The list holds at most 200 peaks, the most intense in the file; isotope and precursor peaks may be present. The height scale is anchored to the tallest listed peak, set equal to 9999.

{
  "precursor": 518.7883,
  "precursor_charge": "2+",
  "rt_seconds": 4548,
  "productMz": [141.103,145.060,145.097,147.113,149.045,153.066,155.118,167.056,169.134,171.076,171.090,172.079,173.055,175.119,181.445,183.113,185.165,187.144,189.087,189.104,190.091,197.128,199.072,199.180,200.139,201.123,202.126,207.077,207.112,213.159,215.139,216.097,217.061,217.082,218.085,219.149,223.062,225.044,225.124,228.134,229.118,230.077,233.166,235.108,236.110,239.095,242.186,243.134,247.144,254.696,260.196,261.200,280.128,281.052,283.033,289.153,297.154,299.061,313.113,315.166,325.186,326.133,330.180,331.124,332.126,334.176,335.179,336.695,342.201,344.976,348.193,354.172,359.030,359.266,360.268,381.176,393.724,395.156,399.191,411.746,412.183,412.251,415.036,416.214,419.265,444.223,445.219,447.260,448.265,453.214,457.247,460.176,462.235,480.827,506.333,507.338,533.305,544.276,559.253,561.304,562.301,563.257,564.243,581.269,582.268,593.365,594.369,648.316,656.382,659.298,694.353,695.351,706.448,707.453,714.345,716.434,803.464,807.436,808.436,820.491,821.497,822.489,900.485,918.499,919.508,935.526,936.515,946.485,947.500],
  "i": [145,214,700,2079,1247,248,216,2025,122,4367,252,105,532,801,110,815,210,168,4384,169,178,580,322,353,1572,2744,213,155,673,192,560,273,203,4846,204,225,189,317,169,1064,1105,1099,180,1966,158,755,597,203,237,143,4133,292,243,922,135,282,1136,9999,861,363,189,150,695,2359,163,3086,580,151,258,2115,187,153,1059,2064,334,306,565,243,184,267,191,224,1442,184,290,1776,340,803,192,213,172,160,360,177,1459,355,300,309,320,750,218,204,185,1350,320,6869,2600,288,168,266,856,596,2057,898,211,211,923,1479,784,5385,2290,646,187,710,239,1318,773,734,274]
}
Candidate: TDNISFVLK (prob. 99%)
Mods: none
Elemental formula: C47H77N11O15
Bond coverage: 8 of 8
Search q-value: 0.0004
Protein's organism: Rattus norvegicus
Fragment assignments: 147.11 [y(1) +K]; 260.20 [y(2) +L]; 359.27 [y(3) +V]; 506.33 [y(4) +F]; 593.37 [y(5) +S]; 706.45 [y(6) +I]; 820.49 [y(7) +N]; 935.53 [y(8) +D]; 217.08 [b(2) +TD]; 331.12 [b(3) +N]; 242.19 [y(2)-H2O]; 803.46 [y(7)-NH3]; 918.50 [y(8)-NH3]; 199.07 [b(2)-H2O]; 313.11 [b(3)-H2O]; 189.09 [a(2)]; 297.15 [int NIS-H2O]; 315.17 [int NIS]; 330.18 [int ISF-H2O]; 334.18 [int SFV]; 348.19 [int ISF]; 447.26 [int ISFV]; 462.24 [int NISF]; 190.09 [a(2) 13C]; 218.09 [b(2) 13C]; 261.20 [y(2) 13C]; 332.13 [b(3) 13C]; 335.18 [int SFV 13C]; 360.27 [y(3) 13C]; 448.27 [int ISFV 13C]; 507.34 [y(4) 13C]; 594.37 [y(5) 13C]; 707.45 [y(6) 13C]; 821.50 [y(7) 13C]; 919.51 [y(8)-NH3 13C]

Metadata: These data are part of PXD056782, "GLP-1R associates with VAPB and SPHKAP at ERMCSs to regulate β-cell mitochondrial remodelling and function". The biological source of the sample is Rattus norvegicus. Conditions of this sample: material: beta cell line (insulinoma cells); extract: anti-FLAG co-immunoprecipitate, on-bead tryptic digest. Proteolysis was carried out with trypsin. MS instrument: Q Exactive | fragmentation: HCD.